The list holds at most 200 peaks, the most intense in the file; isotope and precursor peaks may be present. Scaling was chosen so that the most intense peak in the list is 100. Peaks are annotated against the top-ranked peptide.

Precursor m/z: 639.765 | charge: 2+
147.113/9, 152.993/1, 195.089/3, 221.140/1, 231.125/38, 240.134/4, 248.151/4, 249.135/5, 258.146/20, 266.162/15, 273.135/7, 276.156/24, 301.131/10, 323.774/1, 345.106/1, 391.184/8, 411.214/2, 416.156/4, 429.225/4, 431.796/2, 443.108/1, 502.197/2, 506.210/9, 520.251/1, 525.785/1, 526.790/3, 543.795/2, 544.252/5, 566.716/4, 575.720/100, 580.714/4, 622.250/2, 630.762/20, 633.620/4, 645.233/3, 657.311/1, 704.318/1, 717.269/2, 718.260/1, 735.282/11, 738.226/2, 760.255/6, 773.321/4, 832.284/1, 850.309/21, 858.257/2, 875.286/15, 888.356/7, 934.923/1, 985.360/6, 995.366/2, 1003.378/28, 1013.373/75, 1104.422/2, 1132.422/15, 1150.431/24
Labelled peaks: 147.11 (y1) | 248.15 (b2-H2O) | 249.14 (b2-NH3) | 258.15 (y2-H2O) | 266.16 (b2) | 273.14 (int HY-CO) | 276.16 (y2) | 301.13 (int HY) | 345.11 (int DND) | 391.18 (y3) | 411.21 (b3-H2O) | 416.16 (int HYD) | 429.23 (b3) | 502.20 (b8 2+) | 506.21 (y4) | 544.25 (b4) | 566.72 (b9 2+) | 575.72 (y9 2+) | 630.76 (precursor-H2O 2+) | 717.27 (y6-H2O) | 718.26 (y6-NH3) | 735.28 (y6) | 773.32 (b6) | 850.31 (y7) | 888.36 (b7) | 985.36 (b8-H2O) | 995.37 (y8-H2O) | 1003.38 (b8) | 1013.37 (y8) | 1104.42 (a9) | 1132.42 (b9) | 1150.43 (y9)
Peptide: KHYDNDDDEK
P(correct): 0.99
Alternatives: nothing close
Share of listed intensity explained: 82%
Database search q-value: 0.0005
Neutral mass: 1277.515 Da

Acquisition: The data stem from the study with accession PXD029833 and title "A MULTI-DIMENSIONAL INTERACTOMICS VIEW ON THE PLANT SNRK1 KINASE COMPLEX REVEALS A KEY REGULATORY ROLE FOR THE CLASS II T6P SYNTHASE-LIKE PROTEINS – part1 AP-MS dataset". Taxon: Arabidopsis thaliana. Protein cleavage by trypsin.